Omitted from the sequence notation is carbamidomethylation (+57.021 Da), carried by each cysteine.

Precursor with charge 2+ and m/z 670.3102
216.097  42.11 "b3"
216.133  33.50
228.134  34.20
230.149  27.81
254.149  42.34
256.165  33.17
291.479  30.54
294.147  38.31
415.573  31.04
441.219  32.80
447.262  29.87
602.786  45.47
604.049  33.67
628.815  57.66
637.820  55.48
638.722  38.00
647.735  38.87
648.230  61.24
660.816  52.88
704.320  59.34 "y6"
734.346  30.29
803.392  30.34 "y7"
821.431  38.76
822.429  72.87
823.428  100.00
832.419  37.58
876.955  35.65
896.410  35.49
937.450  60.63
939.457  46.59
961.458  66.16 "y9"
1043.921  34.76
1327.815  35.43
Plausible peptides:
- TGGYGTVEVGDER (90%)
Molecular formula: C55H86N16O23
Matched intensity: 14%
Backbone bonds with an ion: 4 of 12
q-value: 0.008
From protein: Eukaryotic membrane protein family-domain-containing protein (CTHT_0039910, G0S8P9)
Residues: 866-878
Protein's organism: Chaetomium thermophilum
Observed mass: 1338.606 Da
Order not shown by the fragments: T1-G3, G5-T6, E8-R13

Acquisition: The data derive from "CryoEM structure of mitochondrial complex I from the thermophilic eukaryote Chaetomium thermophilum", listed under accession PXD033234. Organism of origin: Thermochaetoides thermophila. Sample details: material: purified mitochondrial complex I. Proteolytic enzyme: trypsin. Instrument and fragmentation method: Orbitrap Fusion Lumos, HCD.